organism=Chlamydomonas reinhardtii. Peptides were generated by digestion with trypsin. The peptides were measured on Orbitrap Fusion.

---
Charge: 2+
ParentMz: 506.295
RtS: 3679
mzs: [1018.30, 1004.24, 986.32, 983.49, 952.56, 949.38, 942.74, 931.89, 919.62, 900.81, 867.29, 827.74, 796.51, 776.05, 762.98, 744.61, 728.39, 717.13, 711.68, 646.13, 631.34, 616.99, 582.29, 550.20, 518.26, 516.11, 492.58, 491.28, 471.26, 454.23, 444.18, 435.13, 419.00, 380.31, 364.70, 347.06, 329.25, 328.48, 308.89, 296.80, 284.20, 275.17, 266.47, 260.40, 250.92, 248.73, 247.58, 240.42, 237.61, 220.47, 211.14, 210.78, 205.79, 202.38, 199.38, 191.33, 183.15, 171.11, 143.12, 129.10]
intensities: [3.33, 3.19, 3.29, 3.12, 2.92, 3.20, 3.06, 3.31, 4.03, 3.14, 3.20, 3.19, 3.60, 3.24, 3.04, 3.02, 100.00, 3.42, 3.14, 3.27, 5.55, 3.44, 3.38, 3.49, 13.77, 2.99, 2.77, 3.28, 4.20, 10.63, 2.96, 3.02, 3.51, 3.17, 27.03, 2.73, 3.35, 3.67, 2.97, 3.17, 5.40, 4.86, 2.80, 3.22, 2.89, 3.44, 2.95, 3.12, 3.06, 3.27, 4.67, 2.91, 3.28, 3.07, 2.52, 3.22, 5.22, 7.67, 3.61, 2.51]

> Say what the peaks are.
728.39 y6
364.70 y6++
518.26 y4
454.23 int. PLNE
171.11 b2
631.34 y5
284.20 b3
183.15 int. IP-CO
275.17 y2
211.14 int. IP
143.12 a2
582.29 int. PLNEQ
129.10 y1-H2O

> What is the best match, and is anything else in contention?
1. LGIPLNEQK (secure, 99%)

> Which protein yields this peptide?
Iron-sulfur cluster assembly protein (CHLRE_15g643600v5, A0A2K3CWZ1), residues 161 to 169.